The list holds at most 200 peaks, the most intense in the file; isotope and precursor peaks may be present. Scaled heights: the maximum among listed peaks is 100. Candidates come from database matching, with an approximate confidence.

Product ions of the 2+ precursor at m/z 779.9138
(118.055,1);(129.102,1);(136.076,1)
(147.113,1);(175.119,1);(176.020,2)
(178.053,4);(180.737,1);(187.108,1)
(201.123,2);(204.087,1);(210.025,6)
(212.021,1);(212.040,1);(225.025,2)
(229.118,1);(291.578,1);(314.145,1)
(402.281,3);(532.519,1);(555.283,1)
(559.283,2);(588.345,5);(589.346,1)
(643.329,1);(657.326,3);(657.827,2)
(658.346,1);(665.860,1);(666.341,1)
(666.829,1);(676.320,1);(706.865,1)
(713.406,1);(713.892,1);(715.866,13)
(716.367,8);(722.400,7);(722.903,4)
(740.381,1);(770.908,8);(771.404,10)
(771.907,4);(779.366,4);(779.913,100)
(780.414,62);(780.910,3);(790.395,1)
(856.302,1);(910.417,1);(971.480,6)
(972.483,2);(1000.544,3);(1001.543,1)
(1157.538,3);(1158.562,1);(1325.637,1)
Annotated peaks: 147.11 (y1 +K) | 402.28 (y3 +RV) | 588.35 (y5 +AD) | 790.40 (y7 +SD) | 1000.54 (y9 +PL) | 665.86 (y12 2+ +SSR) | 722.40 (y13 2+ +I) | 229.12 (b2 +DI) | 559.28 (b5 +SSR) | 971.48 (b9) | 1157.54 (b11 +AD) | 657.33 (b12 2+ +R) | 706.87 (b13 2+ +V) | 129.10 (y1-H2O) | 713.41 (y13-H2O 2+) | 713.89 (y13-NH3 2+) | 201.12 (a2) | 770.91 (p-H2O 2+) | 771.40 (p-NH3 2+) | 779.91 (p 2+) | 589.35 (y5 isotope) | 657.83 (b12 2+ isotope) | 722.90 (y13 2+ isotope) | 771.91 (p-NH3 2+ isotope) | 780.41 (p 2+ isotope) | 780.91 (p 2+ 2nd isotope) | 972.48 (b9 isotope) | 1001.54 (y9 isotope)
Leading candidate: DISSRPLSDADRVK
Chance of being right: 0.99
Monoisotopic mass: 1557.8111 Da
Share of listed intensity explained: 81%
Cleavages seen: 8 of 13
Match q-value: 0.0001

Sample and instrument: In terms of species, the sample is from Arabidopsis thaliana. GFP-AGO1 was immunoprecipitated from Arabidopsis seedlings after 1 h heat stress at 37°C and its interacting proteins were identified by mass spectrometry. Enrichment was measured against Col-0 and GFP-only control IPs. GFP-trap magnetic IP from ground seedlings, on-bead trypsin digestion, nanoLC-MS/MS on Q Exactive Plus with EASY-nanoLC 1000; Mascot and Proline spectral counts. Experimental condition: material: seedlings, GFP immunoprecipitate. Digested with trypsin. The instrument used was Q Exactive Plus.